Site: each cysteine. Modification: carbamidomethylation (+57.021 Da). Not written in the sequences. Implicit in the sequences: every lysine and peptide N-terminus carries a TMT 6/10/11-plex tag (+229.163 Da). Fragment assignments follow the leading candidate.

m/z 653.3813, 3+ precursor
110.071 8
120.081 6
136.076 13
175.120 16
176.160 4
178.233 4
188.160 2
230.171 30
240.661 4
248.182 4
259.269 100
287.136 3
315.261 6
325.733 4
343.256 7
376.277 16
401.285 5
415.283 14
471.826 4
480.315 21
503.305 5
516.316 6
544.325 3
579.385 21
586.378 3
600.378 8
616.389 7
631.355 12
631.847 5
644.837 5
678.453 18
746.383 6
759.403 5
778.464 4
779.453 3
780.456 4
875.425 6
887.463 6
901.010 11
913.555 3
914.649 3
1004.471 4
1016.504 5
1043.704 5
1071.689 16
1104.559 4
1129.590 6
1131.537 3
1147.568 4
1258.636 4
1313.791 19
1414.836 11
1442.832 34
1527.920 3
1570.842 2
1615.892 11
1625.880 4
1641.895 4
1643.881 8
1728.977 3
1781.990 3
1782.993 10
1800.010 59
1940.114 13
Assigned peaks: 175.120 (y1), 516.316 (y4), 759.403 (y6), 887.463 (y7), 1016.504 (y8), 1129.590 (y9), 1258.636 (y10), 1615.892 (y11), 343.256 (b1), 415.283 (b3^2), 471.826 (b4^2), 1071.689 (b5), 600.378 (b6^2), 1313.791 (b7), 1442.832 (b8), 778.464 (b9^2), 287.136 (y2-NH3), 315.261 (a1), 1414.836 (a8), 230.171 (intact tag)
Proposed sequence: LKELEQNEIVER (99%)
Mods: only the fixed ones
Theoretical neutral mass: 1957.1250 Da
Share of listed intensity explained: 33%
Bonds covered: 10 of 11
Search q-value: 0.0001
Protein: HTH-type transcriptional regulator YodB (yodB, O34844)
Residues: 54-65
Observed mass: 1957.122 Da

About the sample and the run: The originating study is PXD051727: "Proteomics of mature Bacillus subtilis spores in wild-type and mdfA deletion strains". Source species: Bacillus subtilis PY79. Peptides were produced with trypsin as the protease. Spectra from Orbitrap Fusion.